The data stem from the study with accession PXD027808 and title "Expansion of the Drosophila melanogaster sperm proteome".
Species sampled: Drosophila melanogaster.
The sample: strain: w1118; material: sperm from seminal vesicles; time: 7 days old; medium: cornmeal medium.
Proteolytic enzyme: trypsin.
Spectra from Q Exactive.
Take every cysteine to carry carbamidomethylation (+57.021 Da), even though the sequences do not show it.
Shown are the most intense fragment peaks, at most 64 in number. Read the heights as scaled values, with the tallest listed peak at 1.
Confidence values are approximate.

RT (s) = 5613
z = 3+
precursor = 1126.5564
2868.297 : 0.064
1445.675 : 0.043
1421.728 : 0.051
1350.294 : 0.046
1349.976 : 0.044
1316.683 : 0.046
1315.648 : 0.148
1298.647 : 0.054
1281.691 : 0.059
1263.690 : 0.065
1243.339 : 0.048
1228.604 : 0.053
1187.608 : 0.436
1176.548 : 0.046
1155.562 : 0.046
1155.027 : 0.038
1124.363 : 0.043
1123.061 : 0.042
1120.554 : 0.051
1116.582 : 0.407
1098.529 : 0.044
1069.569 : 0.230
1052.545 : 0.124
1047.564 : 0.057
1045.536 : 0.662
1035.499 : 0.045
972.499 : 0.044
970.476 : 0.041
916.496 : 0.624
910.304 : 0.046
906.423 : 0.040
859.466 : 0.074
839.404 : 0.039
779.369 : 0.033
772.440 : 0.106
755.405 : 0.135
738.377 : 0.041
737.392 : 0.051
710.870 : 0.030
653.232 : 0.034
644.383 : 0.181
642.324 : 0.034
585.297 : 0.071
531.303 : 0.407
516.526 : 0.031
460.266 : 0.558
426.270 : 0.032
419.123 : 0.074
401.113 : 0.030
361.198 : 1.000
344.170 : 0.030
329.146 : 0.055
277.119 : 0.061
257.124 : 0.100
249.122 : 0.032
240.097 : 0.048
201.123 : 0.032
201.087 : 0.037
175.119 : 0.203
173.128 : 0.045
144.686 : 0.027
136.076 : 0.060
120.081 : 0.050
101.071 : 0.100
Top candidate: SLQQQGITNVLVDGMDYAEQAAEGSQLAVWR
Estimated confidence: 0.99
Monoisotopic mass: 3376.6358 Da; Mass error: +3.4 ppm; Explained intensity: 81%; Bond coverage: 18 of 30; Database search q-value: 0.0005; Species: Drosophila melanogaster
Peaks accounted for:
immonium Q	101.071
immonium Y	136.076
a2	173.128
y1	175.119
AE internal	201.087
b2	201.123
QQ internal	257.124
AEQ internal	329.146
y2-NH3	344.170
y2	361.198
DGMD internal	419.123
NVLV internal	426.270
y3	460.266
y4	531.303
b5	585.297
b6	642.324
y5	644.383
b7-H2O	737.392
b7-NH3	738.377
b7	755.405
y6	772.440
y7	859.466
y8	916.496
b9	970.476
y9	1045.536
b10-NH3	1052.545
b10	1069.569
y10	1116.582
p-H2O 3+	1120.554
y21 2+	1155.027
y11	1187.608
b12-H2O	1263.690
b12	1281.691
y12-NH3	1298.647